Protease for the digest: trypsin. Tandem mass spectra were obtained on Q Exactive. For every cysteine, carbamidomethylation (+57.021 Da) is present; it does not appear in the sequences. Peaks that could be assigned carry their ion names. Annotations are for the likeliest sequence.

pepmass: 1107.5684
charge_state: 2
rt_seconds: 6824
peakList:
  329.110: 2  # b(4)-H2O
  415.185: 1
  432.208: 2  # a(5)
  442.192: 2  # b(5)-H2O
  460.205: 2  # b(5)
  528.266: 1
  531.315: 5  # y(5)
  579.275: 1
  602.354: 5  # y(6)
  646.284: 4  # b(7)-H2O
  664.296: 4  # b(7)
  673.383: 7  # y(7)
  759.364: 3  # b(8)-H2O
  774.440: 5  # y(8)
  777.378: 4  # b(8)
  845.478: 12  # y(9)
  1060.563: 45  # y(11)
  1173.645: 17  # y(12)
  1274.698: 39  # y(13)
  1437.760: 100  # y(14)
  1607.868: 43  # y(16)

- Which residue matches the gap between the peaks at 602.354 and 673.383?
  The peaks are 71.029 apart, matching alanine (A) with residue mass 71.037.

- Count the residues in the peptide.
  A total of 22 residues.

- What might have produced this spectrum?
  SDSGLFGIYTISQATAAGDVIK
Chance of being right: 0.99

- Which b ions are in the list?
  b5, b7 and b8.

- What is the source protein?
  Cytochrome b-c1 complex subunit 2, mitochondrial (UQCRC2, P22695), residues 331 to 352.